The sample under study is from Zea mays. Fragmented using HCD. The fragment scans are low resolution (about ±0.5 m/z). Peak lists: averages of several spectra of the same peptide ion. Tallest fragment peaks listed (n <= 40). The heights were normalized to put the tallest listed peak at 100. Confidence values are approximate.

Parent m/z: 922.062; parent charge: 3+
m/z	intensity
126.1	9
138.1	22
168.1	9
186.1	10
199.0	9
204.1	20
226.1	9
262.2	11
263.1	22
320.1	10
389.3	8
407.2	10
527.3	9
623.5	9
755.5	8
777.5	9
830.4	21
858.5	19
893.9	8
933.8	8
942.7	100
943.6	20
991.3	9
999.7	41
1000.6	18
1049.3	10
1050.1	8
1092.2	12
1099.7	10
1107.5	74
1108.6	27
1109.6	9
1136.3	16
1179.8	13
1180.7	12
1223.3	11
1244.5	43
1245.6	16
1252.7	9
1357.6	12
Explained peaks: 262.2: y2 +SR; 1107.5: y9; 1244.5: y10 +H; 1357.6: y11 +I; 830.4: y14++ +STL; 893.9: y15++ +Q; 942.7: y16++ +P; 999.7: y17++ +N; 1049.3: y18++ +V; 1136.3: y20++ +SS; 1179.8: y21++ +S; 1223.3: y22++ +S; 263.1: b2 +M[Oxidation]D; 320.1: b3 +G; 407.2: b4 +S; 777.5: y13-H2O++; 389.3: b4-H2O; 1108.6: y9 isotope; 1245.6: y10 isotope
Sequence: M[Oxidation]DGSSSSVNPQSTLIHPQNGC[Carbamidomethyl]C[Carbamidomethyl]ESR (confidence 99%)
Modifications: oxidation on M1, carbamidomethylation on C21 and carbamidomethylation on C22 | Elemental formula: C107H174N36O44S3 | Bond coverage: 13 of 24 | Order not fixed by the main ion series: M1-D2, S12-L14, P17-E23, S24-R25